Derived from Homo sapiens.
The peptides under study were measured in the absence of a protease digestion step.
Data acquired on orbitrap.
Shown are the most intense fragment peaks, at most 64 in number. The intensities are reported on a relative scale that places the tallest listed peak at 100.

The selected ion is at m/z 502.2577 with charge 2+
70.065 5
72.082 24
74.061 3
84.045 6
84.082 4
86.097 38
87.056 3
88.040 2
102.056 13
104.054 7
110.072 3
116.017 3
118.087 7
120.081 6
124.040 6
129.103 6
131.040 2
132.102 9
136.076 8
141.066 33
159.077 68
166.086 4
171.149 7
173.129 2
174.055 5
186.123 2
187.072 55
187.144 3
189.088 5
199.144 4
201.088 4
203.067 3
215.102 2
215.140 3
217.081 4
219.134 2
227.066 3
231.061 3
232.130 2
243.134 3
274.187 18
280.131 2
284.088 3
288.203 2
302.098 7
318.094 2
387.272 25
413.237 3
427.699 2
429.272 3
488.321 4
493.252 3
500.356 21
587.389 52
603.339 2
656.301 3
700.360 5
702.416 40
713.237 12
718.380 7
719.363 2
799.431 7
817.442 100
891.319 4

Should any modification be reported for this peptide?
Negative.

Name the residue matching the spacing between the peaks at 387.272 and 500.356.
The distance between the peaks is 113.084, which fits the residue mass of leucine or isoleucine (L/I), 113.084.

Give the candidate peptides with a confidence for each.
GEDDSLLRV - almost certain, 99%

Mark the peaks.
817.442 [y7]; 159.077 [a2]; 187.072 [b2]; 587.389 [y5]; 702.416 [y6]; 86.097 [imm L/I]; 387.272 [y3]; 72.082 [imm V]; 500.356 [y4]; 274.187 [y2]; 102.056 [imm E]; 118.087 [y1]; 302.098 [b3]; 799.431 [y7-H2O]; 84.045 [imm E-H2O]; 231.061 [int DD]; 284.088 [b3-H2O]; 493.252 [parent-H2O 2+]; 203.067 [int DS]; 88.040 [imm D]; 318.094 [int DDS]

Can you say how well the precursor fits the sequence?
Calculated m/z: 502.2564; error: +2.6 ppm.